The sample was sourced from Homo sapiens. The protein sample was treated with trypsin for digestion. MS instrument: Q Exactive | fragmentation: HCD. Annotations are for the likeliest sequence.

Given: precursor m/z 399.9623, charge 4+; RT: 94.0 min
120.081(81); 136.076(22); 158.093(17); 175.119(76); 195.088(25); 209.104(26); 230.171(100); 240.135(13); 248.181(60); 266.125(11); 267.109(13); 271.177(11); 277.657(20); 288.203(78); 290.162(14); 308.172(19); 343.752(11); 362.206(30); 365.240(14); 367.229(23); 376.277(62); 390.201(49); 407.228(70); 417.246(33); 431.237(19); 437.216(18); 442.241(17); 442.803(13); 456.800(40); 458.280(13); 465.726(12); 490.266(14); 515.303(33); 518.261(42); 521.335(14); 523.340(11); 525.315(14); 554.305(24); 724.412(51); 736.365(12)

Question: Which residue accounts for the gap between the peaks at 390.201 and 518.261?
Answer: A gap of 128.060 fits glutamine (Q), residue mass 128.059.

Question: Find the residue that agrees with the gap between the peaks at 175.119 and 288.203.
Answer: They sit 113.084 apart, and that matches leucine or isoleucine (L/I) (residue mass 113.084).

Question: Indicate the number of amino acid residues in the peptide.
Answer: The peptide is 11 residues long.

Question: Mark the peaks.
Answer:
y1 175.119
y2 288.203
y3 417.246
y4 554.305
y4++ 277.657
y6 724.412
y7++ 431.237
b1 390.201
b2 518.261
b4 736.365
b5++ 437.216
b6++ 465.726
y1-NH3 158.093
y2-NH3 271.177
a1 362.206
a2 490.266
HG internal 195.088
AH internal 209.104
AHG internal 266.125
HE internal 267.109
HGI internal 308.172
F immonium 120.081
cleaved tag 230.171

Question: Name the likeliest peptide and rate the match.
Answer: [TMT6plex]-C[Carbamidomethyl]QFAHGIHELR
Estimated confidence: 0.99

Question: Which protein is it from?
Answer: mRNA decay activator protein ZFP36L1 (ZFP36L1, Q07352), residues 135 to 145.

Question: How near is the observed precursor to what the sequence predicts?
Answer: Compared with the calculated m/z (399.9621), the error amounts to +0.5 ppm.

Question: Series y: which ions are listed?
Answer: y1, y2, y3, y4, y6 and y7.